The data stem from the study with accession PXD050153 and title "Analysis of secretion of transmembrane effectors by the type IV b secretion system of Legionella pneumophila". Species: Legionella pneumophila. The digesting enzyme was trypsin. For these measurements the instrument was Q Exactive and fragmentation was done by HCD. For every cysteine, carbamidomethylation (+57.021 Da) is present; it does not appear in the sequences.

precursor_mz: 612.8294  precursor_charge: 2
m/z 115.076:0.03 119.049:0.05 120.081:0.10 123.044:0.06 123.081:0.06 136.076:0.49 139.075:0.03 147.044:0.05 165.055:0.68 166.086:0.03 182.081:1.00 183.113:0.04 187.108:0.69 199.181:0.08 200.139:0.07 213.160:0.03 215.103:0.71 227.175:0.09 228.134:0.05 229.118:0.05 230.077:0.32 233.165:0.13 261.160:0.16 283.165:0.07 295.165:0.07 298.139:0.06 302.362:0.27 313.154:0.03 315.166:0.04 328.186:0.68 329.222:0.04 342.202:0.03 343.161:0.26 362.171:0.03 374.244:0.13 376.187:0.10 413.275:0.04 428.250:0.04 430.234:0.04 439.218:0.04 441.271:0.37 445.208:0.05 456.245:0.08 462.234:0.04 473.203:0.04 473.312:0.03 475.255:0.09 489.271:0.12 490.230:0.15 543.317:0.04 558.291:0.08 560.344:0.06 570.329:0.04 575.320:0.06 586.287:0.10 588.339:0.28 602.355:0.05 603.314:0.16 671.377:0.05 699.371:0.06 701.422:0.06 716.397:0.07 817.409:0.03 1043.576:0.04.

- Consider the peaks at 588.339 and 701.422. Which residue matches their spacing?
  The residue mass of leucine or isoleucine (L/I) is 113.084, which matches the gap of 113.083.

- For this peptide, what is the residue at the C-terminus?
  Tyrosine (Y)

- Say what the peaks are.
  y(1): 182.081
y(2): 295.165
b(2): 215.103
b(3): 328.186
b(4): 441.271
b(5): 588.339
b(6): 701.422
b(9): 1043.576
b(5)-H2O: 570.329
a(2): 187.108
a(4): 413.275
a(5): 560.344
LL-CO internal: 199.181
NI-CO internal: 200.139
VL internal: 213.160
LL internal: 227.175
NI internal: 228.134
ID internal: 229.118
DN internal: 230.077
LF-CO internal: 233.165
LF internal: 261.160
IDN internal: 343.161
LLF internal: 374.244
FID internal: 376.187
IDNI internal: 456.245
VLLF internal: 473.312
LFID internal: 489.271
FIDN internal: 490.230
Imm-F: 120.081
Imm-Y: 136.076

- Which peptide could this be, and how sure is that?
  DVLLFIDNIY, near certain, 99%

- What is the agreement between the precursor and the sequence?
  The error is +0.4 ppm, given a calculated m/z of 612.8292.

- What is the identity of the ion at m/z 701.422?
  The m/z 701.422 peak is b(6), meaning the first 6 residues (DVLLFI), charge 1+.

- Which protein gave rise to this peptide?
  ATP synthase subunit beta (atpD, Q5ZRA1), residues 235 to 244.